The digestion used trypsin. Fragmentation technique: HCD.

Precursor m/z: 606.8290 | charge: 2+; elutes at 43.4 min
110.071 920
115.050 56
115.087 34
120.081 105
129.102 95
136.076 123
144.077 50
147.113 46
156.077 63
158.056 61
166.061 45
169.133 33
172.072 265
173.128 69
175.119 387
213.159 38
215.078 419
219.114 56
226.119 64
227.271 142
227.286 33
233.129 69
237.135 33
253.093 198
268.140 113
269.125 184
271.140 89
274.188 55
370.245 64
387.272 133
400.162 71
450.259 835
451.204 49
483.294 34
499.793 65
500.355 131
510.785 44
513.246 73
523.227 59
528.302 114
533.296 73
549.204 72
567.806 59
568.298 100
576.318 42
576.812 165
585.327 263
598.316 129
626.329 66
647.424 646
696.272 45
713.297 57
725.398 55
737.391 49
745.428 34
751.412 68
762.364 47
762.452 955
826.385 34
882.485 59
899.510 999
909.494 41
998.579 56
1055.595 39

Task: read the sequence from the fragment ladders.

From precursor m/z 606.8290 and charge 2+, the neutral mass comes to 1211.643 Da.

Series: y; read from: C-terminus; start: water plus a proton (19.018):
y1 175.119: +156.101 = R
y2 274.188: +99.069 = V
y3 387.272: +113.084 = L/I
y4 500.355: +113.083 = L/I
y5 647.424: +147.069 = F
y6 762.452: +115.028 = D
y7 899.510: +137.058 = H
y8 998.579: +99.069 = V
y9 1055.595: +57.016 = G
Difference between MH+ and the last y ion: 157.06 = N with the terminal +43.01

b ladder, starting at 1.007 for a proton, read from the N-terminus:
b1 158.056: +157.049 = N with the terminal +43.01
b2 215.078: +57.022 = G
b4 451.204: +236.126 = a gap that fits H + V (order open)
b6 713.297: +262.093 = a gap that fits D + F, or M + M (order open)
b7 826.385: +113.088 = L/I
Final b -> MH+ less water: 368.26 = residues left unassigned

The peptide comes out as [Carbamyl]-NGVHDFILVR, calculated mass 1211.641 Da. Caveat: nothing in these steps tells L from I.

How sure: fairly confident
Interpreted peaks:
899.510 → y7
762.452 → y6
110.071 → Imm-H
450.259 → y7(2+)
647.424 → y5
215.078 → b2
175.119 → y1
253.093 → internal-HD
387.272 → y3
500.355 → y4
598.316 → p-NH3(2+)
528.302 → y9(2+)
120.081 → Imm-F
513.246 → internal-HDFI
549.204 → b5-NH3
400.162 → internal-HDF
499.793 → y8(2+)
370.245 → y3-NH3
158.056 → b1
882.485 → y7-NH3
713.297 → b6
998.579 → y8
274.188 → y2
451.204 → b4
696.272 → b6-NH3
1055.595 → y9
213.159 → internal-LV
826.385 → b7
745.428 → y6-NH3
237.135 → internal-VH